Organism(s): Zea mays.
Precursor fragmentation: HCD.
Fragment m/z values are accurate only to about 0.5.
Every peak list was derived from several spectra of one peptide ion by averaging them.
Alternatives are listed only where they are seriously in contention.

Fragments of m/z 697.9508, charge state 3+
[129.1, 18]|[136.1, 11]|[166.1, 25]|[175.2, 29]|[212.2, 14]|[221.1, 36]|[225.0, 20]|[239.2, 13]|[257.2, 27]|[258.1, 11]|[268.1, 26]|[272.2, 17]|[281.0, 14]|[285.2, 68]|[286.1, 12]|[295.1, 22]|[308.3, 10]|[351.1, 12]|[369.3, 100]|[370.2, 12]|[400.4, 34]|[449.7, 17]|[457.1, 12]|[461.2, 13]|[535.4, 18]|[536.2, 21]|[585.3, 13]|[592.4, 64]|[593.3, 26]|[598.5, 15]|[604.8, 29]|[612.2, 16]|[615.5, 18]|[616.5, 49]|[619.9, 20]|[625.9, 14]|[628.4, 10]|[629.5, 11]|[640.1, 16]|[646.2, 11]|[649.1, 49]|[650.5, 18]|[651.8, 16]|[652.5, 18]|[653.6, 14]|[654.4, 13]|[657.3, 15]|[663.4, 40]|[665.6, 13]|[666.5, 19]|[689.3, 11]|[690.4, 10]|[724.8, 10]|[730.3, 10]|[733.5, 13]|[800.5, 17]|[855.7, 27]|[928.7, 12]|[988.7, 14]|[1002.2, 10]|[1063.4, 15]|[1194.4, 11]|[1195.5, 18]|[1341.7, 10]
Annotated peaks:
m/z 175.2: y1
m/z 272.2: y2
m/z 369.3: y3
m/z 536.2: y4
m/z 690.4: y6
m/z 649.1: y17+++
m/z 285.2: b2
m/z 400.4: b3
m/z 657.3: b5
m/z 1063.4: b9
m/z 1194.4: b10
m/z 666.5: b11++
m/z 730.3: b13++
m/z 535.4: y5-H3PO4
m/z 592.4: y6-H3PO4
m/z 663.4: y7-H3PO4
m/z 800.5: y8-H3PO4
m/z 604.8: y12-H3PO4++
m/z 733.5: y14-H3PO4++
m/z 257.2: a2
m/z 616.5: y11-H2O++ or y17-H3PO4+++
m/z 665.6: precursor-H3PO4+++
m/z 136.1: Y immonium
m/z 370.2: y3 iso1
m/z 593.3: y6-H3PO4 iso1
Best candidate: FHDEQEGYGMHAGPS(+79.97)PPR - near certain, 99%
Elemental formula: C87H123N26O31PS | Calculated mass: 2090.8306 Da | Share of listed intensity explained: 54%